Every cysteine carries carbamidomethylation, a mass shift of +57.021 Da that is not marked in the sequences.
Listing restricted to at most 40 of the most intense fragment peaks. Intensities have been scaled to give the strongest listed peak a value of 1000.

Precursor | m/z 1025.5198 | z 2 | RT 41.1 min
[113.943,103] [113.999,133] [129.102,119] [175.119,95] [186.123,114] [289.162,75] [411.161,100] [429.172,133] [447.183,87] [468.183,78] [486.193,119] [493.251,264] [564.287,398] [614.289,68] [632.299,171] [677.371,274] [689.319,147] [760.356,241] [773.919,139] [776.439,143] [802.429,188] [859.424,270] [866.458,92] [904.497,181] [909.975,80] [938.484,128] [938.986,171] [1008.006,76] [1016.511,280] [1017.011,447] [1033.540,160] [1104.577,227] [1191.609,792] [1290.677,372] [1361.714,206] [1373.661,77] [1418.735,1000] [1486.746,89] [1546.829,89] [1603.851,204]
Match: SSGSGAGKGAVSAEQVIAGFNR
Confidence: 0.99
Other contenders: none
Modifications: none; Calculated monoisotopic mass: 2049.0239 Da; Intensity explained: 93%; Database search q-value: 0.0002; Protein match: Prefoldin subunit 2 (PFDN2, Q9UHV9); Residues: 11-32
Fragment annotation: y14 = 1418.735; y11 = 1191.609; prec-17(2+) = 1017.011; y5 = 564.287; y12 = 1290.677; prec-18(2+) = 1016.511; y6 = 677.371; b11 = 859.424; y4 = 493.251; b10 = 760.356; y10 = 1104.577; y13 = 1361.714; y16 = 1603.851; y16(2+) = 802.429; y8 = 904.497; y20(2+) iso1 = 938.986; b8 = 632.299; y9 = 1033.540; b9 = 689.319; y7 = 776.439; y15(2+) = 773.919; b6-18 = 429.172; y20(2+) = 938.484; b7-18 = 486.193; internal-GK = 186.123; y1 = 175.119; y18(2+) = 866.458; b17 = 1486.746; y15 = 1546.829; b6 = 447.183; y19(2+) = 909.975; b16 = 1373.661; y2 = 289.162; b8-18 = 614.289

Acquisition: Material from Homo sapiens was analysed. Experimental condition: material: right atrium biopsy; clinical group: mitral valve regurgitation; fraction: 11. Digested with trypsin. Spectra were recorded on Q Exactive using HCD fragmentation.